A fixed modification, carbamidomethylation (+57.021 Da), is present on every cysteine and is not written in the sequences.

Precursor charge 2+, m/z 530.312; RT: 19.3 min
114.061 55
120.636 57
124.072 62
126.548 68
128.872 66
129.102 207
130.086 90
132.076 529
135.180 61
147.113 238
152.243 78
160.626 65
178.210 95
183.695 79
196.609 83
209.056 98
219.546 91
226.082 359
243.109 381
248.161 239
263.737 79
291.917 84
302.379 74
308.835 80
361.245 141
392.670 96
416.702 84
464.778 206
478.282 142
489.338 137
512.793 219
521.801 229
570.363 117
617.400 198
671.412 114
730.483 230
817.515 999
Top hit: NQSIQKLTK (0.99)
Mods: none
Formula: C45H82N14O15
Monoisotopic mass: 1058.6084 Da
Intensity explained: 59%
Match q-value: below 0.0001
Source protein: Uncharacterized protein (Fjoh_0601, A5FMD1)
Measured neutral mass: 1058.609 Da
Residues whose order the peaks leave open: N1-Q2
Fragment matches: 129.102 = y1-H2O, 130.086 = y1-NH3, 147.113 = y1, 226.082 = b2-NH3, 243.109 = b2, 248.161 = y2, 361.245 = y3, 464.778 = y8-NH3^2, 489.338 = y4, 521.801 = parent-NH3^2, 617.400 = y5, 730.483 = y6, 817.515 = y7

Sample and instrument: This one is from Flavobacterium johnsoniae UW101. Sample details: strain: UW101; extract: SDS-PAGE gel bands, trypsin digest. Digestion of the proteins employed trypsin. Measured on Orbitrap Fusion Lumos.